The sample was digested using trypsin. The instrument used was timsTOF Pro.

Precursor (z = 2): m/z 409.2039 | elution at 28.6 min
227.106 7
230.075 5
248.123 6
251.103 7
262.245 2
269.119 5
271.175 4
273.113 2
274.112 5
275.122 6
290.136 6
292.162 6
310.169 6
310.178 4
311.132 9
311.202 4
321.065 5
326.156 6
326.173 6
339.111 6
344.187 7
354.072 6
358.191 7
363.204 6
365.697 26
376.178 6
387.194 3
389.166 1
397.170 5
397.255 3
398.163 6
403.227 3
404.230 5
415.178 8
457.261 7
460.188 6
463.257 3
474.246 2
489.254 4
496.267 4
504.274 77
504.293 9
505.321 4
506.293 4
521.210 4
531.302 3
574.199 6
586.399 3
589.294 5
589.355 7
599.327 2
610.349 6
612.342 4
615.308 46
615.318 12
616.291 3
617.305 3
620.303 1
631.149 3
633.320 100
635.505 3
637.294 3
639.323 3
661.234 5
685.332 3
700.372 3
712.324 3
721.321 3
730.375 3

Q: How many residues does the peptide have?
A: It contains 7 residues.

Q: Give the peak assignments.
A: y6++ (365.697), b4-H2O (397.170), y3 (403.227), b4 (415.178), y4 (504.274), y5-H2O (615.308), y5-NH3 (616.291), y5 (633.320), y6 (730.375)

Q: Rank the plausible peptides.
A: SPETLDR
Assignment confidence: high, 85%
Runners-up: something else [very low, 15%]

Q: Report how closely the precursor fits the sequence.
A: Error -5.5 ppm vs. calculated m/z 409.2061.

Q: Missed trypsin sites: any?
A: No.